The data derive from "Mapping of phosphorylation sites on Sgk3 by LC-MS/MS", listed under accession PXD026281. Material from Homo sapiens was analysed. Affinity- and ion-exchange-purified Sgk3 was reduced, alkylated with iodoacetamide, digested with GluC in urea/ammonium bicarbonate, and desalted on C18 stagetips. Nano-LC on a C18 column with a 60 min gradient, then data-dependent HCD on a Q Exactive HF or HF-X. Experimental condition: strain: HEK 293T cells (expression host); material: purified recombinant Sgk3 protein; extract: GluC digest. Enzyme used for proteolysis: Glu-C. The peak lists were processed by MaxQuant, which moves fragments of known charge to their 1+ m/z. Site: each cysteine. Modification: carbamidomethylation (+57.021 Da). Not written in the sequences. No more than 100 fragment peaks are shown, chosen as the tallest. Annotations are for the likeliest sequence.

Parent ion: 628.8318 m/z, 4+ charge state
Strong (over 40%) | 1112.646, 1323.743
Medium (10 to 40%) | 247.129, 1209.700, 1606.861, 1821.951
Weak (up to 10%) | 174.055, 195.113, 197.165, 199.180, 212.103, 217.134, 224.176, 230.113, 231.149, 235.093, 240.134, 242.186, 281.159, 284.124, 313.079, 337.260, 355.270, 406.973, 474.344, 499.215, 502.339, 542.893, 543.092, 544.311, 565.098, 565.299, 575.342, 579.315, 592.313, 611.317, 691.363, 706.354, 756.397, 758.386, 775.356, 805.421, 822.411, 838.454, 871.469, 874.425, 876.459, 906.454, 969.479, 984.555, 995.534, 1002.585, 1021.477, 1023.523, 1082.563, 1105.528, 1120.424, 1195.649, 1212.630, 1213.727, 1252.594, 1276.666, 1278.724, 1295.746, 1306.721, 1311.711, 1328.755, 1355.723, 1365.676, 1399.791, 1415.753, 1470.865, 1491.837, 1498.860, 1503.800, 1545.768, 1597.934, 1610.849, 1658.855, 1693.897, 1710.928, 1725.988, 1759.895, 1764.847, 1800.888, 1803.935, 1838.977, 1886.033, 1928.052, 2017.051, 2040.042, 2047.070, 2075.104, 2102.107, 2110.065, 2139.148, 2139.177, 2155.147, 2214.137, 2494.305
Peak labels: 247.129 -> y2 | 691.363 -> y6 | 906.454 -> y8 | 1021.477 -> y9 | 242.186 -> b2 | 355.270 -> b3 | 502.339 -> b4 | 1112.646 -> b9 | 1209.700 -> b10 | 1323.743 -> b11 | 1491.837 -> b13 | 1606.861 -> b14 | 1693.897 -> b15 | 565.299 -> b15+++ | 1821.951 -> b16 | 224.176 -> b2-H2O | 337.260 -> b3-H2O | 1306.721 -> b11-NH3 | 1803.935 -> b16-H2O | 474.344 -> a4 | 1295.746 -> a11 | 212.103 -> internal PN | 230.113 -> internal TQ | 284.124 -> internal PAD | 499.215 -> internal PADSQ | 611.317 -> internal PERID
ID: KLIFPERIDPNPADSQKSTQVE
Estimated probability: 99%
Alternatives: -
PTMs: none
Error: +0.5 ppm
Intensity explained: 51%
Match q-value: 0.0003
Observed mass: 2511.298 Da